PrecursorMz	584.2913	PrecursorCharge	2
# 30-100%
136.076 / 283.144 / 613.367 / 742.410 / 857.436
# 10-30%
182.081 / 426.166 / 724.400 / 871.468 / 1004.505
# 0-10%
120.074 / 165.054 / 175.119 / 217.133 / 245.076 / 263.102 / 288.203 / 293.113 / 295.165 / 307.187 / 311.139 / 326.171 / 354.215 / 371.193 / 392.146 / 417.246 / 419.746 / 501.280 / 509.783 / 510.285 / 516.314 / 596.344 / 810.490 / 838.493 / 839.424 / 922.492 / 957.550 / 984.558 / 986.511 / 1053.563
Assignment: YFDEPVELR (confidence 0.99)
Chemical formula: C54H78N12O17
Precursor error: +6.2 ppm
Share of listed intensity explained: 83%
Backbone bonds with an ion: 8 of 8
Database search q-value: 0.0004
Organism: Homo sapiens
Observed mass: 1166.568 Da
Order not shown by the fragments: none
Fragment ions:
y7	857.436
y5	613.367
immonium Y	136.076
a2	283.144
y6	742.410
y8	1004.505
y6-H2O	724.400
b3	426.166
y2	288.203
b2	311.139
y5-NH3	596.344
FD internal	263.102
DE internal	245.076
y1	175.119
y4	516.314
y7-H2O	839.424
y3	417.246
EPV internal	326.171
FDE internal	392.146
y5++	307.187

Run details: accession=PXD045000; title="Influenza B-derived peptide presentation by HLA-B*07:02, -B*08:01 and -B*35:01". The sample material stems from Homo sapiens. Sample conditions: strain: C1R.B*35:01; material: B-lymphoblastoid cells; genotype: transfected with HLA-B*35:01; treatment: uninfected; extract: HLA class I peptides immunopurified with W6/32 antibody; fraction: pool 9. The workflow contained no protease digestion step. What were the spectra measured on? Q Exactive.